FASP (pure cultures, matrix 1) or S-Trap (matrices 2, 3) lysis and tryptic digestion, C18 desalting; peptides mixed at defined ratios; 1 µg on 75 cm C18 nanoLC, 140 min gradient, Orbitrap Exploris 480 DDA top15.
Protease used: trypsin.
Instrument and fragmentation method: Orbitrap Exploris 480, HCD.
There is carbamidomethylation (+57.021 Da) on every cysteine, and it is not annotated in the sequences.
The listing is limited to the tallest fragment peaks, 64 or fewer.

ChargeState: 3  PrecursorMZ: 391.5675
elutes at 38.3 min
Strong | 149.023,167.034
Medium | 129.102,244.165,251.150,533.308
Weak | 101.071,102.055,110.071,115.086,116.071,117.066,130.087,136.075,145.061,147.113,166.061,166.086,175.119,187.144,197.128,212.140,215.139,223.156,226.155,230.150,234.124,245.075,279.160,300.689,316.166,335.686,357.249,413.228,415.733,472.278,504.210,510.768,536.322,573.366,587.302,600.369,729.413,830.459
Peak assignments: 147.113 (y1), 244.165 (y2), 357.249 (y3), 600.369 (y5), 300.689 (y5 2+), 729.413 (y6), 830.459 (y7), 415.733 (y7 2+), 472.278 (y8 2+), 536.322 (y9 2+), 230.150 (b2), 129.102 (y1-H2O), 130.087 (y1-NH3), 226.155 (y2-H2O), 212.140 (b2-H2O), 102.055 (Imm-E)
Possible peptides: {"TKLTEDKLPK": "90%"}
Mods: none
Molecular formula: C52H93N13O17
Monoisotopic mass: 1171.6812 Da
Precursor error: -0.5 ppm
Backbone bonds with an ion: 8 of 9
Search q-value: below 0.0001